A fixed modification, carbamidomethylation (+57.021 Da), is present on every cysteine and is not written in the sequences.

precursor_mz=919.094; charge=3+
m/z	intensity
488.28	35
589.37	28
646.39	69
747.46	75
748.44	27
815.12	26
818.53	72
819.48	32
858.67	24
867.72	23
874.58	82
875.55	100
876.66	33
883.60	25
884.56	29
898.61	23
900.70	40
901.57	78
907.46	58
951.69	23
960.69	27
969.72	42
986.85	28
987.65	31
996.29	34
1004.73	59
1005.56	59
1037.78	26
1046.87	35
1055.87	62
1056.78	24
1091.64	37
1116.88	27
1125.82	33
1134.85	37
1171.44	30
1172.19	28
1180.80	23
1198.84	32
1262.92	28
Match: APRPASASTSSTSSTSTSSWATGTGAGAGR (probable, 90%)
Modifications: none | Formula: C110H179N37O46 | Calculated monoisotopic mass: 2754.2805 Da | Intensity explained: 44% | Backbone bonds with an ion: 8 of 29 | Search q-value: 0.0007 | Source protein: Uncharacterized protein (CHLRE_07g333150v5, A0A2K3DK07) | Position in protein: 96-125 | Organism: Chlamydomonas reinhardtii | Order not shown by the fragments: A1-S18, S19-W20, G25-A26, G27-A28, G29-R30
Matched peaks: 747.46 y9, 818.53 y10, 646.39 y8, 1055.87 b22^2, 1004.73 y11 or b21^2, 969.72 b20^2, 1134.85 b24^2, 1091.64 y12, 488.28 y6, 1198.84 b26^2, 819.48 y10 M+1, 1262.92 b28^2, 589.37 y7, 748.44 y9 M+1, 960.69 b20-H2O^2, 898.61 a10, 867.72 b19-H2O^2

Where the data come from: Organism of origin: Chlamydomonas reinhardtii. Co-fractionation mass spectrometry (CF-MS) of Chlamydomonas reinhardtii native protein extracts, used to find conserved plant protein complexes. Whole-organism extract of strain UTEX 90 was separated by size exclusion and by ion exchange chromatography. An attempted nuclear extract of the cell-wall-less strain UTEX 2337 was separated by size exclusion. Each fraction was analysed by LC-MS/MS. Conditions of this sample: run type: fraction series; strain: UTEX 2337 (cell wall-less); material: whole cells; extract: nuclear extract (CelLytic PN kit); method: size exclusion fractionation (BioSep-SEC-s4000), Orbitrap Fusion; fraction: 34. The digesting enzyme was trypsin. MS2 resolution: low (0.5 m/z tolerance).